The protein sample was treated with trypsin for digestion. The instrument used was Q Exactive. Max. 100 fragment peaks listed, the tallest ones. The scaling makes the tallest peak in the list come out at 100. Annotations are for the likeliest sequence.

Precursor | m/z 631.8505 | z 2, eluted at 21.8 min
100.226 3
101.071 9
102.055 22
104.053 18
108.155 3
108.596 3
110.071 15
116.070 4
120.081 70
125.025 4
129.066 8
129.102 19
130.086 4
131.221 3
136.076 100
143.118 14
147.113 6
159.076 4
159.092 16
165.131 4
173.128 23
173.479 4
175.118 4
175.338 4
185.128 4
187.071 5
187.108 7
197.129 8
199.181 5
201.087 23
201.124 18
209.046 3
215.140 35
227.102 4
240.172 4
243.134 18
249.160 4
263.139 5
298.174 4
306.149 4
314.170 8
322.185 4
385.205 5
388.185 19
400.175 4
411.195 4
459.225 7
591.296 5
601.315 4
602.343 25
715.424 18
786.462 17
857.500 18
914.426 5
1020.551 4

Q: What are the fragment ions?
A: 102.055 [a_1]; 136.076 [imm(Y)]; 159.092 [imm(W)]; 175.118 [y_1]; 185.128 [internal-AL]; 215.140 [a_2]; 243.134 [b_2]; 388.185 [b_3-H2O]; 459.225 [b_4-H2O]; 602.343 [y_5]; 715.424 [y_6]; 786.462 [y_7]; 857.500 [y_8]; 1020.551 [y_9]

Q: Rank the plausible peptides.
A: ELYAALGWLAR (confidence 0.99)

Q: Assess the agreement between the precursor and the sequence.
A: m/z (calc) = 631.8482; error = +3.6 ppm.

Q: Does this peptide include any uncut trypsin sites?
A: None were missed.

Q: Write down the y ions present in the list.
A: y1, y5, y6, y7, y8 and y9.

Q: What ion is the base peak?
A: The ion imm(Y) accounts for m/z 136.076: the immonium ion of tyrosine.